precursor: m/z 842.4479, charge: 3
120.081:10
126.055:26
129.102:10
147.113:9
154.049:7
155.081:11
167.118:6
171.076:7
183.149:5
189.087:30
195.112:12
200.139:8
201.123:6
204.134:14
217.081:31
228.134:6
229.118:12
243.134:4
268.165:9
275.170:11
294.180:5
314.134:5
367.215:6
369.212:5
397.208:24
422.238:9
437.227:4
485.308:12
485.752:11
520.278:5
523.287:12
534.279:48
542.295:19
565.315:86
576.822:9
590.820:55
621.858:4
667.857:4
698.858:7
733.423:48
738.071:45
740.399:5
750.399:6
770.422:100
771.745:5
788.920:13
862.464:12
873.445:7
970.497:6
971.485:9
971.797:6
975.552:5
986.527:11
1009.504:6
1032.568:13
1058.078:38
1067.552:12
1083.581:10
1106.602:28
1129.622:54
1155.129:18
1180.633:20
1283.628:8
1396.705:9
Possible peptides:
#1 SEPPPLDRVYEIPGLEPITFAGK	firm, 99%
Molecular formula: C117H181N27O35
Calculated monoisotopic mass: 2524.3213 Da
Intensity explained: 67%
Bonds covered: 14 of 22
Source protein: Large ribosomal subunit protein mL37 (MRPL37, Q9BZE1)
Species: Homo sapiens
Fragment assignments:
y1	147.113
y2	204.134
y3	275.170
y4	422.238
y5	523.287
y7	733.423
y7^2	367.215
y8	862.464
y9	975.552
y10	1032.568
y11	1129.622
y11^2	565.315
y12^2	621.858
y19^2	1058.078
y20^2	1106.602
y20^3	738.071
y21^2	1155.129
y21^3	770.422
b2	217.081
b3	314.134
b11	1283.628
b12	1396.705
b12^2	698.858
y1-H2O	129.102
a2	189.087
int(PG)	155.081
int(PP-CO)	167.118
int(PP)	195.112
int(LD-CO)	201.123
int(LD)	229.118
int(EI)	243.134
int(IPG)	268.165
int(EIPG)	397.208
int(PPPLD)	520.278
immonium F	120.081

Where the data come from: Derived from Homo sapiens. Digested with trypsin. The fragments were produced by HCD.